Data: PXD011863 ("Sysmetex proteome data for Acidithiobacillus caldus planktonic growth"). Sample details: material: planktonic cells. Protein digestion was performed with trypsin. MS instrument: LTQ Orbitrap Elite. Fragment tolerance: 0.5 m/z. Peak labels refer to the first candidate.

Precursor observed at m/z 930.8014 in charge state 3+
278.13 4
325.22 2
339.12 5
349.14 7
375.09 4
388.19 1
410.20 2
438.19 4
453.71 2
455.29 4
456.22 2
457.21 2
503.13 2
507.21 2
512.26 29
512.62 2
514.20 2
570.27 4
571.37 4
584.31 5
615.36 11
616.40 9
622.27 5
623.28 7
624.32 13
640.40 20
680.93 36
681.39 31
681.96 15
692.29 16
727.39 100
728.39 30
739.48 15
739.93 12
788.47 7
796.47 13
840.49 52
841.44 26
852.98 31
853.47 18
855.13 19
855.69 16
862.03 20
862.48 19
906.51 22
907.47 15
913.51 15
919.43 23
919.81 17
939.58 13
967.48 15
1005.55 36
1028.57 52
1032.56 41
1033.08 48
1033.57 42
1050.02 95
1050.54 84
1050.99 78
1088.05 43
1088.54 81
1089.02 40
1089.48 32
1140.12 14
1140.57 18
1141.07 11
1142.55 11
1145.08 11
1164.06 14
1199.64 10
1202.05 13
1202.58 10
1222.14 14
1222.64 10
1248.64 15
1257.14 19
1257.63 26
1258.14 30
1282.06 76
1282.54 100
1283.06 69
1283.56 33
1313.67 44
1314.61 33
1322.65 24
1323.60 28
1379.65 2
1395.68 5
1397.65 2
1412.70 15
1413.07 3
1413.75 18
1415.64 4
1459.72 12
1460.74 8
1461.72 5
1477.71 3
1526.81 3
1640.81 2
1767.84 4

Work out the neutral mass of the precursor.
The calculation (m/z − 1.00728) × 3 returns 2789.382 Da.

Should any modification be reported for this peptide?
No, none to report.

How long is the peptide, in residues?
24 residues in total.

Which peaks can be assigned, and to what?
y2 278.13
y4 512.26
y5-18 622.27
y5-17 623.28
y5 640.40
b12-18^2 680.93
y6 727.39
y6+i 728.39
b13^2 739.48
b14^2 796.47
y7 840.49
y7+i 841.44
b15-18^2 852.98
y22^3 855.69
b15^2 862.03
b8-18 906.51
y8 939.58
b9-18 1005.55
b18^2 1032.56
b20^2 1140.57
y10 1199.64
b22^2 1257.14
y22^2 1282.54
y11 1313.67
y11+i 1314.61
y12-17 1395.68
y12 1412.70
b13-18 1459.72
b13 1477.71
y15 1767.84

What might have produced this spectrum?
  EPNAREQVVQNLVNMEVLSQYAMK	0.99

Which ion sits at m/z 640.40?
m/z: 640.40 | Ion: y5 | Description: the last 5 residues (QYAMK), charge 1+

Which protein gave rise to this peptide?
peptidylprolyl isomerase (BAE30_05410, A0A1E7YXN6), residues 50 to 73.

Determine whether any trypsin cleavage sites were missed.
Missed after R5; count 1.